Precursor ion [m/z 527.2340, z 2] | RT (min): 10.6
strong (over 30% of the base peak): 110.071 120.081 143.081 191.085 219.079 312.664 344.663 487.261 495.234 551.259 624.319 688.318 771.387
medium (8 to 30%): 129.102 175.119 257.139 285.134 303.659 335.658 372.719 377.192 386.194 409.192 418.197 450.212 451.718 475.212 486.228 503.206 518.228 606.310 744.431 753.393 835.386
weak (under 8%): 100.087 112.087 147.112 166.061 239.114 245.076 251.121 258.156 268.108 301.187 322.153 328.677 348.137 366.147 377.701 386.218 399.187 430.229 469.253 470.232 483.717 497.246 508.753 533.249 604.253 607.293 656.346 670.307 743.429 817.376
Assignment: SMFHTQM[Oxidation]R, 99%
Monoisotopic mass: 1052.4532 Da; Mass error: +0.3 ppm; Share of listed intensity explained: 77%; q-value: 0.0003; Source protein: Histone-lysine N-methyltransferase SMYD1 (SMYD1, Q8NB12); Protein positions: 226-233; Organism: Homo sapiens; Neutral mass: 1052.453 Da; Residues the ladder does not order: none
Interpreted peaks: 175.119 y1+, 322.153 y2+, 450.212 y3+, 551.259 y4+, 688.318 y5+, 344.663 y5++, 835.386 y6+, 418.197 y6++, 483.717 y7++, 219.079 b2+, 366.147 b3+, 503.206 b4+, 604.253 b5+, 258.156 y2-CH4SO+, 487.261 y4-CH4SO+, 533.249 y4-H2O+, 624.319 y5-CH4SO+, 670.307 y5-H2O+, 312.664 y5-CH4SO++, 335.658 y5-H2O++, 771.387 y6-CH4SO+, 817.376 y6-H2O+, 409.192 y6-H2O++, 451.718 y7-CH4SO++, 348.137 b3-H2O+, 191.085 a2+, 475.212 a4+, 495.234 precursor-CH4SO++, 518.228 precursor-H2O++, 239.114 internal HT, 257.139 internal FH-CO, 285.134 internal FH, 110.071 imm. H, 112.087 imm. R-NH3, 120.081 imm. F

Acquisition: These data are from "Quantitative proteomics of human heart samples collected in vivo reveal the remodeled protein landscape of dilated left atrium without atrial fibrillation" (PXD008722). Species of origin: Homo sapiens. enzyme=trypsin. Which instrument and fragmentation? Q Exactive and HCD.